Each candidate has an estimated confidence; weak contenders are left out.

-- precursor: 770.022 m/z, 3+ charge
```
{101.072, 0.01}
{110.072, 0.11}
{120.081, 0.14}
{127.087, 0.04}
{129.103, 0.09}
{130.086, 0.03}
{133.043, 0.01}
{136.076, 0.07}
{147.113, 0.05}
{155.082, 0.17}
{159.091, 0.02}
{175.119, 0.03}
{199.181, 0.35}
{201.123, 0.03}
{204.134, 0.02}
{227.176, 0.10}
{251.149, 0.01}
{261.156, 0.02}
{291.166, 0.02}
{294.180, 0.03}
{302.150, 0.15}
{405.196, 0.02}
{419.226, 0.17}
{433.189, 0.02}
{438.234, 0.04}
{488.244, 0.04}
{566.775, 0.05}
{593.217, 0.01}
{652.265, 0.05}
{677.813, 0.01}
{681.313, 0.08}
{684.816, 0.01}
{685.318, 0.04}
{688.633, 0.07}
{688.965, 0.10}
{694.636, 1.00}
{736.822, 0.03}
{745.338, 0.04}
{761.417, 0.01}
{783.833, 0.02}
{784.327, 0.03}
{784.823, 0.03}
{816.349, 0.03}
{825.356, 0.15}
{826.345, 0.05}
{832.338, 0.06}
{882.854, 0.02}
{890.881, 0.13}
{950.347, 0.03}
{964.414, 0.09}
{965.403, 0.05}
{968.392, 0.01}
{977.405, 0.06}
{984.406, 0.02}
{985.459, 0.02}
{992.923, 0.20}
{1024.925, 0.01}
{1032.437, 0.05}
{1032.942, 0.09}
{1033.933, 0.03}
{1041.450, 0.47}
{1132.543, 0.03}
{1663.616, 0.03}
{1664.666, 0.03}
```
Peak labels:
147.113 → y1+ +K
1132.543 → y10+
566.775 → y10++
681.313 → y13++ +GGD
745.338 → y14++ +Q
825.356 → y15++ +C(cam)
890.881 → y16++ +M
964.414 → y17++ +F
992.923 → y18++ +G
1041.450 → y19++ +P
694.636 → y19+++
227.176 → b2+ +II
129.103 → y1-H2O+
130.086 → y1-NH3+
736.822 → y14-NH3++
816.349 → y15-H2O++
984.406 → y18-NH3++
1032.437 → y19-H2O++
1032.942 → y19-NH3++
199.181 → a2+
127.087 → PG-CO internal
155.082 → PG internal
302.150 → PGF internal
433.189 → PGFM internal
593.217 → PGFMC(cam) internal
101.072 → Imm-Q
110.072 → Imm-H
120.081 → Imm-F
133.043 → Imm-C(cam)
Best candidate: IIPGFMC(cam)QGGDFTRHNGTGDK [90%]
Modifications: carbamidomethylation on C7; Chemical formula: C98H150N30O31S2; Calculated mass: 2307.0525 Da; Intensity explained: 74%; Bond coverage: 9 of 20; Species: Homo sapiens; Measured neutral mass: 2307.044 Da; Order not fixed by the main ion series: G9-D11, F12-D20

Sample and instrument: Taxonomy: Homo sapiens. Recorded for this sample: material: cells; extract: HLA class I bound peptides (immunoprecipitation); fraction: SCX fraction 3. These are HCD spectra.